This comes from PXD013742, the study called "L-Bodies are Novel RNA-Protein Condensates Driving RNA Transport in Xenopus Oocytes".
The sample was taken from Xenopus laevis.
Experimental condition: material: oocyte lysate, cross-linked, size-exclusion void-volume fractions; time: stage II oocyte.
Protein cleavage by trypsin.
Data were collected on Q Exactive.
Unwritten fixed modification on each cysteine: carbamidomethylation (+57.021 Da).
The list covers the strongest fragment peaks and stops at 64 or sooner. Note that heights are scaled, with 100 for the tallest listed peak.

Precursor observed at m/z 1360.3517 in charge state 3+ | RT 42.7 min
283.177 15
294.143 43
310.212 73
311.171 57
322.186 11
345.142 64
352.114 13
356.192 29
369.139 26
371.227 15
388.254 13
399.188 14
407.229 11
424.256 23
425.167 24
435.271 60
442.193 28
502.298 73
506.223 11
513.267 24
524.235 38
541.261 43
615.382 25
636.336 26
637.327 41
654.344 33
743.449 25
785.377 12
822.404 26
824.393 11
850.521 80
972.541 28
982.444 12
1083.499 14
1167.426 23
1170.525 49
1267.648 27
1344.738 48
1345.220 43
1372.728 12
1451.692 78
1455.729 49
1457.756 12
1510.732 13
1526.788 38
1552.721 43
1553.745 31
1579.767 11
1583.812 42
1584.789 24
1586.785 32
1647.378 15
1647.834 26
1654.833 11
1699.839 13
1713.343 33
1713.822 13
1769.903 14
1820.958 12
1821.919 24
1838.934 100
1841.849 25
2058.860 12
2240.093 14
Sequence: TENPVLMGMSSQN[Deamidated]GQLRGPLKPSAGPGGGGTQTQQINQLK as its M+1 isotope - 80%; alternatively another sequence or form - 20%
Precursor neutral mass: 4078.033 Da (M+1 peak)
Fragment assignments:
310.212 → internal PVL
311.171 → internal NPV
345.142 → b3
356.192 → internal QIN
371.227 → y3-NH3
388.254 → y3
424.256 → internal NPVL
425.167 → b4-NH3
442.193 → b4
502.298 → y4
513.267 → a5
524.235 → b5-NH3
541.261 → b5
615.382 → y5
636.336 → b6-H2O
637.327 → b6-NH3
654.344 → b6
743.449 → y6
785.377 → b7
824.393 → b8-H2O
972.541 → y8
1267.648 → b25-H2O^2
1344.738 → y27^2
1372.728 → y13
1457.756 → y29-NH3^2
1526.788 → y15
1553.745 → b32^2
1583.812 → y16
1654.833 → y17
1820.958 → y19-H2O
1821.919 → y19-NH3
1838.934 → y19
2240.093 → b21